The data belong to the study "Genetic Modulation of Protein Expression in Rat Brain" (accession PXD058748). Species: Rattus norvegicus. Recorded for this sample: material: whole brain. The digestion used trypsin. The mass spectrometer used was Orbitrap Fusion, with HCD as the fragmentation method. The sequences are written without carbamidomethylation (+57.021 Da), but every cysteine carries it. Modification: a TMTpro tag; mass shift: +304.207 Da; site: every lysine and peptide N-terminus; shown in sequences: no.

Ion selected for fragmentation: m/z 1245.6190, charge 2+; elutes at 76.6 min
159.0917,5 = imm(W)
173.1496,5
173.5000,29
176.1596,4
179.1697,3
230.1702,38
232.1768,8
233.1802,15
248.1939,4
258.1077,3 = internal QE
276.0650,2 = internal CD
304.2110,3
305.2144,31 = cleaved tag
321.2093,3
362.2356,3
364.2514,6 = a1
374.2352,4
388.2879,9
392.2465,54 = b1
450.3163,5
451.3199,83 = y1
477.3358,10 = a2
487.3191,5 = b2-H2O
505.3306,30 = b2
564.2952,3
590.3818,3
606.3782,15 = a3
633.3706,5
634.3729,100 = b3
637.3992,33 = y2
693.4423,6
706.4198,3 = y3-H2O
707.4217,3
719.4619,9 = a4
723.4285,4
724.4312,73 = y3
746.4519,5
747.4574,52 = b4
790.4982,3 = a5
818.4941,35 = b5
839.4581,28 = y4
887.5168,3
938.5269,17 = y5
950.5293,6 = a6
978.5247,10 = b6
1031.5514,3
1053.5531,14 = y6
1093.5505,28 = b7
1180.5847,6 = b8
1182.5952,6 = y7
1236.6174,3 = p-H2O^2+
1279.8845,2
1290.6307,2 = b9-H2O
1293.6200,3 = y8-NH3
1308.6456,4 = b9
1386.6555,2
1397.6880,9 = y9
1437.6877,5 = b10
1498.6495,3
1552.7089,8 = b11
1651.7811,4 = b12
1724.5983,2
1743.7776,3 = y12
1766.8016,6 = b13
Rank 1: SLELACDSQEDVDSWK
Confidence: 99%
Chemical formula: C94[13C]14H170N22[15N]4O38S; Theoretical neutral mass: 2489.2241 Da; Error: -0.3 ppm; Explained intensity: 80%; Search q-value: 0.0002; Organism: Rattus norvegicus